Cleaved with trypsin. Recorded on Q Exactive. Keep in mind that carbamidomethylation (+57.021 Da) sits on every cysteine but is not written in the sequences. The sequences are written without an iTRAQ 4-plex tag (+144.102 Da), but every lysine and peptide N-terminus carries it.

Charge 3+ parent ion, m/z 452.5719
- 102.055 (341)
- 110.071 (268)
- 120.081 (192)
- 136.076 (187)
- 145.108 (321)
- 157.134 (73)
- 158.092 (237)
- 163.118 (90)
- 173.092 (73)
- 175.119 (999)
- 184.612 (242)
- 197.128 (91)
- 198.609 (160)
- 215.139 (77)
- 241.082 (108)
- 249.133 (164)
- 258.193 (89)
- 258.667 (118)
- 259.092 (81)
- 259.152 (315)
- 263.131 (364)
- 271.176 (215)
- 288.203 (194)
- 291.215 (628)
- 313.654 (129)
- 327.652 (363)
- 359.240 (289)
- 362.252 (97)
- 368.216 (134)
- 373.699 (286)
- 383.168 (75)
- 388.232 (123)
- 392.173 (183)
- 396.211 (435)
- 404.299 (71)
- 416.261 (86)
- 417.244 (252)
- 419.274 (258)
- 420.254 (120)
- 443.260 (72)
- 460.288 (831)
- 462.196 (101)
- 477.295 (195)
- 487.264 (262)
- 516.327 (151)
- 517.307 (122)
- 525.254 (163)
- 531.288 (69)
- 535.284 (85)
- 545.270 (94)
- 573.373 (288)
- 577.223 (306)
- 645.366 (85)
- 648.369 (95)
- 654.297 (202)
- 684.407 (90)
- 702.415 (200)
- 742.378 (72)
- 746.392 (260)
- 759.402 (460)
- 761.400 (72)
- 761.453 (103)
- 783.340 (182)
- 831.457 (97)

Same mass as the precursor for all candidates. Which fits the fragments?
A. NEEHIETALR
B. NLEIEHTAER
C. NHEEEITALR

Which one? C, NHEEEITALR. The number of matched b and y ions is 8 for A, 2 for B and 16 for C.

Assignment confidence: firm
Annotated peaks: y1 at 175.119, y2 at 288.203, y3 at 359.240, y4 at 460.288, y5 at 573.373, y6 at 702.415, y7 at 831.457, b1 at 259.152, b2 at 396.211, b2 2+ at 198.609, b3 at 525.254, b3 2+ at 263.131, b4 at 654.297, b4 2+ at 327.652, b5 at 783.340, b5 2+ at 392.173, y1-NH3 at 158.092, y2-NH3 at 271.176, y4-NH3 at 443.260, y6-H2O at 684.407, b5-H2O 2+ at 383.168, a2 at 368.216, int TA at 173.092, int IT-H2O at 197.128, int IT at 215.139, int EE-H2O at 241.082, int EE at 259.092, E immonium at 102.055, H immonium at 110.071, tag ion at 145.108